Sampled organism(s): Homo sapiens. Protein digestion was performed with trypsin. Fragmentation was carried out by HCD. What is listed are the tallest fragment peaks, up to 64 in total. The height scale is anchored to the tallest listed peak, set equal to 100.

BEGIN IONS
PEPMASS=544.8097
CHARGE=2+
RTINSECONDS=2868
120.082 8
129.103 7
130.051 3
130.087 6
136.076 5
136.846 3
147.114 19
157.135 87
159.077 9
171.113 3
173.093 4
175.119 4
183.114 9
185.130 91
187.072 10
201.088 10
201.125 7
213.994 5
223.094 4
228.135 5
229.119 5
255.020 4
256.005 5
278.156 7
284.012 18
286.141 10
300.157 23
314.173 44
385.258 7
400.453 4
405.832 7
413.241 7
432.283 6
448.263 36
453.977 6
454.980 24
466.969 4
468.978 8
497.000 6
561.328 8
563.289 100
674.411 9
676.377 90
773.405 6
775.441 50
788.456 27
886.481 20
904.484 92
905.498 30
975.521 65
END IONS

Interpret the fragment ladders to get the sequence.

The precursor sits at m/z 544.8097 with charge 2+, so the neutral mass is 1087.605 Da.

y ladder, starting at 19.018 for water plus a proton, read from the C-terminus:
y1 147.114: +128.096 = K
y2 278.156: +131.042 = M
y4 448.263: +170.107 = maybe A + V, or G + L/I; order not shown
y5 563.289: +115.026 = possibly D
y6 676.377: +113.088 = L/I
y7 775.441: +99.064 = V
y8 904.484: +129.043 = E
y9 975.521: +71.037 = A
Subtract the last y ion from the whole peptide (MH+): 113.09 = L/I

b-ion series, N-terminus onward, starting at 1.007 (a proton):
b2 185.130: +184.123 = maybe A + L/I; order not shown
b3 314.173: +129.043 = E
b4 413.241: +99.068 = V

Together the steps give LAEVL[gap 115.026][gap 170.107]MK, with each open stretch written as its mass. Each L may be isoleucine.

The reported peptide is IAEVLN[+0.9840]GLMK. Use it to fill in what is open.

115.026 = N[+0.9840] (calculated 115.027)
170.107 = GL (calculated 170.106)
The whole peptide comes to 1087.595 Da, against 1087.605 measured.

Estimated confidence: almost certain
Peaks accounted for: {"563.289": "y5", "904.484": "y8", "185.130": "b2", "676.377": "y6", "157.135": "a2", "975.521": "y9", "775.441": "y7", "314.173": "b3", "448.263": "y4", "300.157": "int AEV", "886.481": "y8-H2O", "147.114": "y1", "286.141": "int LN[+0.9840]G", "201.088": "int AE", "278.156": "y2", "129.103": "y1-H2O", "201.125": "int EV-CO", "413.241": "b4", "130.087": "y1-NH3", "229.119": "int EV", "173.093": "int AE-CO", "171.113": "int GL"}